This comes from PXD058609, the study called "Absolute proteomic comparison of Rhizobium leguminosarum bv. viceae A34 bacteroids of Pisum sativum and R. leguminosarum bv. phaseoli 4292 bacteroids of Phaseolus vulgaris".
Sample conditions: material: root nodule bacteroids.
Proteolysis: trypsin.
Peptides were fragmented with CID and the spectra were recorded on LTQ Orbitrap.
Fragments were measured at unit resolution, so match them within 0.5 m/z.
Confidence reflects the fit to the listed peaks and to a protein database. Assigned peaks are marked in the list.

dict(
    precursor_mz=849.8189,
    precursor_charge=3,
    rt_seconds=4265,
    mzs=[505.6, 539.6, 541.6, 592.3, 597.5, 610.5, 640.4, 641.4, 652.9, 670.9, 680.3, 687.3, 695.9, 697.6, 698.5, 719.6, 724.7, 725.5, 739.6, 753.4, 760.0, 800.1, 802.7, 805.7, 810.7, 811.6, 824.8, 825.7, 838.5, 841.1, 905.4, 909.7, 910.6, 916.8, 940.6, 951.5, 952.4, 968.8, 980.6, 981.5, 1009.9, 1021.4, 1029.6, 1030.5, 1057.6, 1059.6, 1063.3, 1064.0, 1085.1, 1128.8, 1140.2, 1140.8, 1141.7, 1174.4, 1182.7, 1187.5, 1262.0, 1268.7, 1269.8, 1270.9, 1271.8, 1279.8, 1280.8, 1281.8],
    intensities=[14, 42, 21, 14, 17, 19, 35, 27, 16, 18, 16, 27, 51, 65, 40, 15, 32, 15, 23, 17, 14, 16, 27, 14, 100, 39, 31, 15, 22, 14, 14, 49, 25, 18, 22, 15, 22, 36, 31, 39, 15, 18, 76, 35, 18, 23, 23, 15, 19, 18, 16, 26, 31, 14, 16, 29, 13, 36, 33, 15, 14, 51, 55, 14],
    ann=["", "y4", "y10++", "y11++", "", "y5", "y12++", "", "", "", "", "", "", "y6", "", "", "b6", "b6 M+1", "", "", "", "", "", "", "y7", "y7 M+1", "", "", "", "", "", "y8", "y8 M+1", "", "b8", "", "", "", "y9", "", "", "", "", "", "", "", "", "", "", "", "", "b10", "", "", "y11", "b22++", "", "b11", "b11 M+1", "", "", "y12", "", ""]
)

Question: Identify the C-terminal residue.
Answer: Residue: arginine (R).

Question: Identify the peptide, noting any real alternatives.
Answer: LRELVITDSIQPTTAVLSAHNIR
Est. probability: 99%
Lower-ranked matches: none close